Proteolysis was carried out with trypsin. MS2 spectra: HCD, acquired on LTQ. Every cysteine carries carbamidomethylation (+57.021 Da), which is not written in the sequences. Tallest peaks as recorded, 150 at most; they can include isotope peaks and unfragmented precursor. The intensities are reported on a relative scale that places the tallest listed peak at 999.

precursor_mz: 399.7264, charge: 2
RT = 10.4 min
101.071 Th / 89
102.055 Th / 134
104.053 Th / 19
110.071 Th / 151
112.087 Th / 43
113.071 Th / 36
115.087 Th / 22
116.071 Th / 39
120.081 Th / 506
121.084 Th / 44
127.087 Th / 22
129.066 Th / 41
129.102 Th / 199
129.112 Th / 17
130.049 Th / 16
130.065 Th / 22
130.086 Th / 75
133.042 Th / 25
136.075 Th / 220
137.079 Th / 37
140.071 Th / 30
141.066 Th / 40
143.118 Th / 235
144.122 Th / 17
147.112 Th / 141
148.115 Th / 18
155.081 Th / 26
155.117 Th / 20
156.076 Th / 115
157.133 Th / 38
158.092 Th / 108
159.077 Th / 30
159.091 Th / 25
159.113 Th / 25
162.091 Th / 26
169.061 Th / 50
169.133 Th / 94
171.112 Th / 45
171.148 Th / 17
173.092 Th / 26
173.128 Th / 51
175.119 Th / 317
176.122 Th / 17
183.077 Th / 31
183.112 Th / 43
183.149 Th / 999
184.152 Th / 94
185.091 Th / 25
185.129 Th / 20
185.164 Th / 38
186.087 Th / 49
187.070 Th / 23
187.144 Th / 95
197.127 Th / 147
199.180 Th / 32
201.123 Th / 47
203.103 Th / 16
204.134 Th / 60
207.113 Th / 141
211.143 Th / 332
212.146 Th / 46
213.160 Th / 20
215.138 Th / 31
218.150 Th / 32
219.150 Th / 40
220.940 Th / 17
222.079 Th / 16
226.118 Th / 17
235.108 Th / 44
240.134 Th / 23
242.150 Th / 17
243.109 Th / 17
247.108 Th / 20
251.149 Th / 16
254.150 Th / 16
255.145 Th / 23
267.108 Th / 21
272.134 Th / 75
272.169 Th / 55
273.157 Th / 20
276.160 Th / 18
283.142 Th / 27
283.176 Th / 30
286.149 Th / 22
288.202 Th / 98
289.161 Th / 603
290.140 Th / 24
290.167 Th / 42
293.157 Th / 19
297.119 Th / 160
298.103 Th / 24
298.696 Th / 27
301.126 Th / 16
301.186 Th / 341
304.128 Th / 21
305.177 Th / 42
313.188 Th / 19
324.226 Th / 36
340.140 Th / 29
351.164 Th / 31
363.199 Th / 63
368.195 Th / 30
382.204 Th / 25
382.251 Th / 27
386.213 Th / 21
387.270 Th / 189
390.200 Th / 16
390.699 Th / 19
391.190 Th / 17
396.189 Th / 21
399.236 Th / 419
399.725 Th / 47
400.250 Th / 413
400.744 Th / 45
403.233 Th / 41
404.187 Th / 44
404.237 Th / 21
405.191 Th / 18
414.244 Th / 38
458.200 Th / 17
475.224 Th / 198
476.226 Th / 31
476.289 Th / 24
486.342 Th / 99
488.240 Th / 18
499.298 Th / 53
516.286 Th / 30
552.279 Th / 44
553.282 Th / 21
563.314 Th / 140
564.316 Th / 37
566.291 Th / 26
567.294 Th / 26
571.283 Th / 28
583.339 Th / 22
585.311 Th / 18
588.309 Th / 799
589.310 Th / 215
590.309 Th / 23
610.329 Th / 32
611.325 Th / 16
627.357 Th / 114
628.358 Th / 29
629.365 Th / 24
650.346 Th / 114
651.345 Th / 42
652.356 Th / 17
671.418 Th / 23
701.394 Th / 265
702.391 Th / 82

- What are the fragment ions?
  112.087 = imm. R-NH3; 129.112 = imm. R; 157.133 = LA-CO internal; 158.092 = y1-NH3; 159.077 = AD-CO internal; 175.119 = y1; 176.122 = y1 iso1; 183.149 = a2; 184.152 = a2 iso1; 185.129 = LA internal; 187.070 = AD internal; 211.143 = b2; 212.146 = b2 iso1; 272.134 = y2-NH3; 289.161 = y2; 290.167 = y2 iso1; 324.226 = b3; 399.725 = parent++; 404.187 = y3; 405.191 = y3 iso1; 458.200 = y4-NH3; 475.224 = y4; 476.226 = y4 iso1; 571.283 = y5-NH3; 588.309 = y5; 589.310 = y5 iso1; 590.309 = y5 iso2; 701.394 = y6; 702.391 = y6 iso1

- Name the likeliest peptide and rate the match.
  {"PILADNR": "99%"}

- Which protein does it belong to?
  Flavonol-3-O-rhamnosyltransferase (UGT78D1, Q9S9P6), residues 370 to 376; the same sequence is also encoded elsewhere (other genes: 2).

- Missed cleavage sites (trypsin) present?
  It has none.

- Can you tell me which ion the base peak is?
  The peak at m/z 183.149 is the ion a2, which here means the first 2 residues (PI), charge 1+, minus CO.